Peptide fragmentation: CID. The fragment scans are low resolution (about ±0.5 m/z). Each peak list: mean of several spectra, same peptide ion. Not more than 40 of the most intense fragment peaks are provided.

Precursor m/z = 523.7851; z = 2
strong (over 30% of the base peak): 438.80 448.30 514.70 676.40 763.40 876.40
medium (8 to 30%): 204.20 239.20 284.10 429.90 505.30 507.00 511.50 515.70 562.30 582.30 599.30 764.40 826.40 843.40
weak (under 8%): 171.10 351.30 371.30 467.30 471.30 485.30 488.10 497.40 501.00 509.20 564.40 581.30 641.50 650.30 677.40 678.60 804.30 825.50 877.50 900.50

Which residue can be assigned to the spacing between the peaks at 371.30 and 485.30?
The distance between the peaks is 114.00, which fits the residue mass of asparagine (N), 114.04.

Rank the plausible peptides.
GLLSNNPFGK - 0.99

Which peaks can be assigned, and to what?
204.20 (y(2)), 351.30 (y(3)), 448.30 (y(4)), 562.30 (y(5)), 676.40 (y(6)), 763.40 (y(7)), 876.40 (y(8)), 438.80 (y(8)(2+)), 171.10 (b(2)), 284.10 (b(3)), 371.30 (b(4)), 485.30 (b(5)), 599.30 (b(6)), 843.40 (b(8)), 900.50 (b(9)), 429.90 (y(8)-H2O(2+)), 467.30 (b(5)-H2O), 581.30 (b(6)-H2O), 582.30 (b(6)-NH3), 825.50 (b(8)-H2O), 826.40 (b(8)-NH3), 514.70 (p-H2O(2+)), 677.40 (y(6) isotope), 764.40 (y(7) isotope), 877.50 (y(8) isotope)

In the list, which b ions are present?
b2, b3, b4, b5, b6, b8 and b9.

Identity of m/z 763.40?
The signal at m/z 763.40 corresponds to y(7), namely the last 7 residues (SNNPFGK), charge 1+.